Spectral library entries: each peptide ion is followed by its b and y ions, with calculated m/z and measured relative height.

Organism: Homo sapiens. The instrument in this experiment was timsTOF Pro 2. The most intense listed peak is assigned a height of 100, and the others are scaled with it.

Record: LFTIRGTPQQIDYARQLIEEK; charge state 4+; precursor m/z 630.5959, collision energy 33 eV
261.160 65 b2
276.155 68 y2
362.207 60 b3
395.235 69 b7++
405.198 41 y3
443.761 89 b8++
518.282 55 y4
571.819 93 b10++
575.317 100 y9++
631.366 33 y5
631.393 58 b5
632.830 72 y10++
688.414 38 b6
689.372 96 y11++
753.402 63 y12++
759.425 97 y6
789.462 60 b7
817.431 44 y13++
865.957 80 y14++
886.515 25 b8
915.526 41 y7
916.481 57 y15++
944.992 39 y16++
945.005 65 b16++
986.563 38 y8
1001.547 44 b17++
1014.573 32 b9
1058.089 53 b18++
1079.584 42 y18++
1122.610 32 b19++
1142.632 29 b10
1264.653 45 y10

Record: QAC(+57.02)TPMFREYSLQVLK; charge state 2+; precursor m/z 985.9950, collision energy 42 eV
359.265 87 y3
360.134 100 b3
487.324 41 y4
687.440 70 y6
979.546 27 y8
992.444 23 b8
1282.715 45 y10
1484.666 70 b12

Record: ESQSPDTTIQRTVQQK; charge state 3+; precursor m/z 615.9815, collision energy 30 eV
345.140 56 b3
432.173 35 b4
551.322 50 y9++
601.846 63 y10++
659.360 55 y11++
707.886 100 y12++
751.402 60 y13++
759.447 60 y6
815.431 40 y14++
858.947 42 y15++
887.506 31 y7

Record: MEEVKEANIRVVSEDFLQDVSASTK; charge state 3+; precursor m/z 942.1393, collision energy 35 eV
390.133 40 b3
489.201 42 b4
592.330 59 y6
600.806 80 b10++
670.322 67 y12++
835.416 35 y8
938.959 53 b16++
1044.503 100 b9
1095.568 75 y10
1117.044 82 b19++
1168.608 54 y21++
1245.613 44 b22++

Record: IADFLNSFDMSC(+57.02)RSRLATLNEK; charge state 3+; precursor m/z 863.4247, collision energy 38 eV
300.155 69 b3
447.224 59 b4
560.308 42 b5
604.330 100 y5
779.345 27 b13++
783.398 92 y13++
840.911 89 y14++
1014.983 32 y17++
1023.478 32 b9
1031.584 48 y9
1071.525 46 y18++
1202.573 57 y20++
1221.581 57 b21++
1238.091 37 y21++

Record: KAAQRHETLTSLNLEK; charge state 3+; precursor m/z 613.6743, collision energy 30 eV
461.746 76 b8++
703.398 65 y6
725.892 46 b13++
804.446 33 y7
820.442 36 y14++
846.955 59 b15++
855.960 100 y15++

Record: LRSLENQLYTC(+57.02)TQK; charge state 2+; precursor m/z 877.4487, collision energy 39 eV
470.309 100 b4
536.250 97 y4
599.351 60 b5
637.297 83 y5
841.453 64 b7
954.537 37 b8
1117.600 90 b9
1155.546 8 y9
1218.648 16 b10
1284.589 54 y10
1479.726 26 b12

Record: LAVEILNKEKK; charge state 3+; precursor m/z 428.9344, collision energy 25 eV
275.208 61 y2
404.250 46 y3
413.239 100 b4
436.782 57 y7++
501.303 78 y8++
532.345 79 y4
550.837 70 y9++
586.356 95 y10++
646.388 79 y5
753.451 37 b7
759.472 41 y6
872.556 66 y7
1001.599 29 y8

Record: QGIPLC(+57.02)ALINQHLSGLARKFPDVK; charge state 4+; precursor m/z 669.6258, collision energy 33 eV
246.181 56 y2
299.171 68 b3
458.261 63 y4
565.838 70 y10++
605.329 43 y5
609.354 59 y11++
665.896 84 y12++
733.424 26 y6
734.425 70 y13++
740.376 41 b7
773.414 96 b14++
855.476 96 y15++
889.525 36 y7
912.018 100 y16++
960.562 37 y8
966.544 35 b9
968.560 59 y17++
1004.079 40 y18++
1084.094 43 y19++
1130.668 14 y10
1140.636 63 y20++
1217.700 27 y11
1330.784 21 y12

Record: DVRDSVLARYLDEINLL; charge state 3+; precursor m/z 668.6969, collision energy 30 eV
359.229 30 y3
472.313 62 y4
644.854 77 b11++
702.367 84 b12++
766.889 100 b13++
823.431 62 b14++
880.452 80 b15++
936.994 62 b16++

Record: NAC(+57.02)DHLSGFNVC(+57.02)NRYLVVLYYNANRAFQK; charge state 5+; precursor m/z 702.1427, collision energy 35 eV
382.214 32 y6++
428.174 61 b8++
474.754 75 y8++
493.277 29 y4
556.286 100 y9++
558.730 67 b10++
598.204 27 b5
608.264 53 b11++
637.817 55 y10++
694.359 81 y11++
743.894 42 y12++
763.421 47 y6
793.428 51 y13++
798.320 27 b7
823.352 50 b14++
834.458 43 y7
855.341 33 b8
931.502 4 y15++
948.501 94 y8
961.425 40 b16++
1002.410 38 b9
1010.959 97 b17++
1060.494 25 b18++
1111.564 40 y9
1116.453 29 b10
1196.123 30 y19++
1253.145 14 y20++
1274.628 21 y10

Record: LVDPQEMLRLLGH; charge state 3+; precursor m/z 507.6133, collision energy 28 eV
326.182 23 y3
328.187 40 b3
439.266 33 y4
484.771 37 y8++
595.367 45 y5
597.327 43 y10++
598.329 45 b10++
654.840 100 y11++
704.374 43 y12++
708.452 23 y6
839.492 26 y7
968.535 20 y8
1096.593 37 y9
1195.650 22 b10